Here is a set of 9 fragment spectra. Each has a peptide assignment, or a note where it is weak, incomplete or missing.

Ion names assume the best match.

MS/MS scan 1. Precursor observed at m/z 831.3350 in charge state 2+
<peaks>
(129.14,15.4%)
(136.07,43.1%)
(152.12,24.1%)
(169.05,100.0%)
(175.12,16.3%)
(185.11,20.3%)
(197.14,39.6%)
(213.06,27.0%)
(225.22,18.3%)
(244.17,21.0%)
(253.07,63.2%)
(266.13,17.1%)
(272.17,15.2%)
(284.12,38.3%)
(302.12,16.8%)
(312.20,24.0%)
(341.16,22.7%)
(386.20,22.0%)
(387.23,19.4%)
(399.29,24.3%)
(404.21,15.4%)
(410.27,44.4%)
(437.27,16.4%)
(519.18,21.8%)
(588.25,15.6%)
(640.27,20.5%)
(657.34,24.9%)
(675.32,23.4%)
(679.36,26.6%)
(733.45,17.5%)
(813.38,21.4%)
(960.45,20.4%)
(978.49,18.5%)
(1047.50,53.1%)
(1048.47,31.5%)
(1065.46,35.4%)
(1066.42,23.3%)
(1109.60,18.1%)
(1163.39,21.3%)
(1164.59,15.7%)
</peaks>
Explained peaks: none
Best hit: unknown

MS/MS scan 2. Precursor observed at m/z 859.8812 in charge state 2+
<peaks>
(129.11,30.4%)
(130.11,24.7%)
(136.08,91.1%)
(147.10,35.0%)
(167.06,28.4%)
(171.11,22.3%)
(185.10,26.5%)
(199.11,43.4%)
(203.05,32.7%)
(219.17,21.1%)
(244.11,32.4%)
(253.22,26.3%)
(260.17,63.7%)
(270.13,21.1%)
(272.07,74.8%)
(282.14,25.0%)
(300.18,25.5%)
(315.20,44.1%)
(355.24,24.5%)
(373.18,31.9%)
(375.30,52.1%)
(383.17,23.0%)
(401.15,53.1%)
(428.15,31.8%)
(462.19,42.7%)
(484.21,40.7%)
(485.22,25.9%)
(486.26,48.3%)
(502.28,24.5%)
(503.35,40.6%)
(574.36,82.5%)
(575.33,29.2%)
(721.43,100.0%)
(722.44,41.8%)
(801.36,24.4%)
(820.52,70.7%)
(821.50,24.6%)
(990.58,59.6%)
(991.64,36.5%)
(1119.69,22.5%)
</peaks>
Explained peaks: 129.11 y1-H2O, 147.10 y1, 185.10 b2-H2O, 203.05 b2, 260.17 y2, 272.07 b3-H3PO4, 375.30 y3, 401.15 b4-H3PO4, 502.28 b5-H3PO4, 503.35 y4, 574.36 y5, 575.33 y5 13C, 721.43 y6, 722.44 y6 13C, 801.36 b8-H3PO4, 820.52 y7, 821.50 y7 13C, 990.58 y9, 991.64 y9 13C, 1119.69 y10
Best hit: SDS(ph)ETEGLVFAQDLK 0.75; else SDSET(ph)EGLVFAQDLK 0.20

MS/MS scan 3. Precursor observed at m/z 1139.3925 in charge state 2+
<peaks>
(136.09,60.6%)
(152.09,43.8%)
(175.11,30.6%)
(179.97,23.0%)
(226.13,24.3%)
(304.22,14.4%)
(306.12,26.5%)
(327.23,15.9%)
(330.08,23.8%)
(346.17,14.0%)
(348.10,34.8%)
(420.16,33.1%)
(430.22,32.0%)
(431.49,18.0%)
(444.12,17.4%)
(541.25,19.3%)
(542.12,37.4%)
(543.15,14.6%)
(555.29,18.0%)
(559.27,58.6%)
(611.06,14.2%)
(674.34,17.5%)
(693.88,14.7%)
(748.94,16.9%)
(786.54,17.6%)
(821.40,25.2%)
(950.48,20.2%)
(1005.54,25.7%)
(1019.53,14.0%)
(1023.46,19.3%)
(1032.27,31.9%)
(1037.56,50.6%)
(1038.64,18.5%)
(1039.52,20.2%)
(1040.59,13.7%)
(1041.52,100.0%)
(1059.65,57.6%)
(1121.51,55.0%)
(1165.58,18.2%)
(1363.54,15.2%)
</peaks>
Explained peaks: none
Best hit: none found

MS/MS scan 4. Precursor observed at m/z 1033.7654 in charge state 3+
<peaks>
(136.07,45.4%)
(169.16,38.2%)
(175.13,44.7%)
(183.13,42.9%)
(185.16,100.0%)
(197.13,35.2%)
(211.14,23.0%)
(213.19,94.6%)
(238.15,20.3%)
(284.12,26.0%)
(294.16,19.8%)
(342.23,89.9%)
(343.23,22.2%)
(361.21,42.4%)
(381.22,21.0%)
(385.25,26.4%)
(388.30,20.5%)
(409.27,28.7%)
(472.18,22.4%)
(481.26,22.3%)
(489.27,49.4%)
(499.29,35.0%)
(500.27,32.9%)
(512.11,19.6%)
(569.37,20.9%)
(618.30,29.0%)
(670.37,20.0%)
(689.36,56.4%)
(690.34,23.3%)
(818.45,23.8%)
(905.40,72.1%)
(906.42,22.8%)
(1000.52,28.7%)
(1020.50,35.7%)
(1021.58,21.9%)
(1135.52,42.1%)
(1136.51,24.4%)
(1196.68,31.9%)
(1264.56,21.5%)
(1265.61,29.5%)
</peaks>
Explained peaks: 175.13 y1, 185.16 a2, 213.19 b2, 342.23 b3, 361.21 y3, 472.18 y4-NH3, 489.27 y4, 618.30 y5, 689.36 y6, 690.34 y6 13C, 818.45 y7, 905.40 y8, 1020.50 y9, 1021.58 y9 13C, 1135.52 y10, 1136.51 y10 13C, 1264.56 y11, 1265.61 y23-H2O 2+
Best hit: LVELPVSS(ph)QPSAEDSDTEDDSEAEQGER 0.25; else LVELPVS(ph)SQPSAEDSDTEDDSEAEQGER 0.25; else LVELPVSSQPS(ph)AEDSDTEDDSEAEQGER 0.15; else LVELPVSSQPSAEDS(ph)DTEDDSEAEQGER 0.15

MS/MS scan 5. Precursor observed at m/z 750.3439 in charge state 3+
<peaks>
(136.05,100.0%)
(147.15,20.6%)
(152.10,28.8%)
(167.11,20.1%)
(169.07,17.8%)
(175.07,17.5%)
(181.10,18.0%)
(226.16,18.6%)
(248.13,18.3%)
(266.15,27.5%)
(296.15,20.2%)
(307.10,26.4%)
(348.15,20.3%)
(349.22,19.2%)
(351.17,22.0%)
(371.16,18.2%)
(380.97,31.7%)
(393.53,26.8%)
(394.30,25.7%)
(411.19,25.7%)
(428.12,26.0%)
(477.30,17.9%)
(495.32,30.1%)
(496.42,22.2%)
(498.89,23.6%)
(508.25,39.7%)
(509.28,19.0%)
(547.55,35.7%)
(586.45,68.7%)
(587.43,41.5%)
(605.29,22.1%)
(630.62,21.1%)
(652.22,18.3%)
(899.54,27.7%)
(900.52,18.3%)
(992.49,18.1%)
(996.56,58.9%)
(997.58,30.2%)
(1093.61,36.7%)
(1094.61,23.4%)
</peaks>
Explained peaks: 147.15 y1, 181.10 y3 2+, 248.13 y2, 296.15 b3, 351.17 y6 2+, 495.32 b6-H3PO4, 498.89 y9 2+, 547.55 y10 2+, 586.45 y5, 899.54 y8, 900.52 y8 13C, 992.49 b19-H2O 2+, 996.56 y9, 997.58 y9 13C, 1093.61 y10, 1094.61 y10 13C
Best hit: GAS(ph)PVTPSTT(ph)PPPPTDPQLTK 0.40; else GAS(ph)PVTPST(ph)TPPPPTDPQLTK 0.15; else GASPVT(ph)PSTT(ph)PPPPTDPQLTK 0.10; else GAS(ph)PVTPS(ph)TTPPPPTDPQLTK 0.10

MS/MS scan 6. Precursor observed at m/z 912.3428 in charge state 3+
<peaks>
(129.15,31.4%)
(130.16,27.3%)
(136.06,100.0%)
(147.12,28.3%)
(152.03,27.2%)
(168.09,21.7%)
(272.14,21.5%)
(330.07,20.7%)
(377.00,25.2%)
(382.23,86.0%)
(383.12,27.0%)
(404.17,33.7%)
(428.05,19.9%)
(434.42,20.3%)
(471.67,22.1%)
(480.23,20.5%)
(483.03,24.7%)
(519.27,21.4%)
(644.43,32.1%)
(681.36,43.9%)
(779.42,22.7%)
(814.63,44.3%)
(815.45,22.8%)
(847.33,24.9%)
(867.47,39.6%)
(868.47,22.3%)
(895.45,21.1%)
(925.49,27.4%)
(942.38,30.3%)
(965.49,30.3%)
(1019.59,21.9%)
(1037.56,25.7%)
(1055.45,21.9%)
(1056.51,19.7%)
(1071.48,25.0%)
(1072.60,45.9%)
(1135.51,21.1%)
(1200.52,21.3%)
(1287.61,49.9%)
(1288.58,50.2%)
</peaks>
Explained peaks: none
Best hit: unassigned

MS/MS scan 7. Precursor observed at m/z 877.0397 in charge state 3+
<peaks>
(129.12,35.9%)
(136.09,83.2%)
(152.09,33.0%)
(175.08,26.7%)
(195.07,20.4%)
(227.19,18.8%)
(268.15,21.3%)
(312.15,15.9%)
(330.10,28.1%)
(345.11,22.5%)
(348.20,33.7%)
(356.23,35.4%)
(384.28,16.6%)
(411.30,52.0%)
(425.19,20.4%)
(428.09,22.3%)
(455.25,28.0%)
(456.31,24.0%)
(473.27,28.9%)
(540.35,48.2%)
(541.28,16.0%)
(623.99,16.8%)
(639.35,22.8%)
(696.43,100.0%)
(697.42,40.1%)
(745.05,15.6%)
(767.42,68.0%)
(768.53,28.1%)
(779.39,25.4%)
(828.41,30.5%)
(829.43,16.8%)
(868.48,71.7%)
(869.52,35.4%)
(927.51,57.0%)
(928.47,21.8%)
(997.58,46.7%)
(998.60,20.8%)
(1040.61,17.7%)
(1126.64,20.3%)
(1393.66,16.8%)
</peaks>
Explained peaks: 175.08 y1, 345.11 b3, 384.28 y7 2+, 411.30 y3, 455.25 b4-H2O, 473.27 b4, 540.35 y4, 541.28 y4 13C, 639.35 y5, 696.43 y6, 697.42 y6 13C, 767.42 y7, 768.53 y7 13C, 828.41 b7, 829.43 b7 13C, 868.48 y8, 869.52 y8 13C, 927.51 b8, 928.47 b8 13C, 997.58 y9, 998.60 y9 13C, 1040.61 b9, 1126.64 y10
Best hit: KSEQPEEVLS(ph)S(ph)EEETAGVEHVR 0.99
Matched intensity: 64%
Residues the ladder does not order: K1-E3, P5-E7, S10-E12, H20-V21

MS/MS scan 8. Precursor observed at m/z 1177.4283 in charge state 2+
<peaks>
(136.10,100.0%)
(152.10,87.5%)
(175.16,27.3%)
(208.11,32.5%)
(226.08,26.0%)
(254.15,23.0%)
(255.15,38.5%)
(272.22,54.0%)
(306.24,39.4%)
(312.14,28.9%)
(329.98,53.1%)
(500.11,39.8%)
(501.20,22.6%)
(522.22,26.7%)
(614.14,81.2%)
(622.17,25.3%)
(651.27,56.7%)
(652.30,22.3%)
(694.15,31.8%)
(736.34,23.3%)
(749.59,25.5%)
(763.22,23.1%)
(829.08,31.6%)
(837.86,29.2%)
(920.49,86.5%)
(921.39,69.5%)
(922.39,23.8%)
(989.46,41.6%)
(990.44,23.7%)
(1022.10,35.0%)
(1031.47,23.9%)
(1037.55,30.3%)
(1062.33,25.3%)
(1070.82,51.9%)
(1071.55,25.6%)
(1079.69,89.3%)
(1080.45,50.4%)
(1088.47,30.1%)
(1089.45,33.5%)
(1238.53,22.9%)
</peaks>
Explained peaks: 136.10 imm. Y, 175.16 y1, 254.15 b3-H2O, 272.22 y2 or b3, 522.22 y4, 651.27 y5, 652.30 y5 13C, 920.49 y8, 922.39 b8, 989.46 y9-H3PO4, 990.44 y9-H3PO4 13C, 1037.55 b9
Best hit: DVGTEPRS(ph)DDDS(ph)PGDESYPR 0.55; else DVGT(ph)EPRSDDDS(ph)PGDESYPR 0.40

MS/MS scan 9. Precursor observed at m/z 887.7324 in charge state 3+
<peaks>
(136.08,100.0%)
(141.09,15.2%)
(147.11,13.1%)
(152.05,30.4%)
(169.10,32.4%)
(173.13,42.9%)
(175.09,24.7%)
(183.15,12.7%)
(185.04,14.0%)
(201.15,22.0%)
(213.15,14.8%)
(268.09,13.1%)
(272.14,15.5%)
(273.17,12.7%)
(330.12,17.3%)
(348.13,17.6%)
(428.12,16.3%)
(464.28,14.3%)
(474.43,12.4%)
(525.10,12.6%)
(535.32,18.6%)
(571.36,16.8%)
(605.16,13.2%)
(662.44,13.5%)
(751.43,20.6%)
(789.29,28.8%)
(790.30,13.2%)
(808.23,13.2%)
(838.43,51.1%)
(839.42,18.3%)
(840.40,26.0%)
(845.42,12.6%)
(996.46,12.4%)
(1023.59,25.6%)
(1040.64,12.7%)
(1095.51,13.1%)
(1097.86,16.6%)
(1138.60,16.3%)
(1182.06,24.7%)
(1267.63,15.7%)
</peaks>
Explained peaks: none
Best hit: unidentified

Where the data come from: The sample derives from Mus musculus. The instrument used was Orbitrap Fusion Lumos. Fragments were measured at unit resolution, so match them within 0.5 m/z.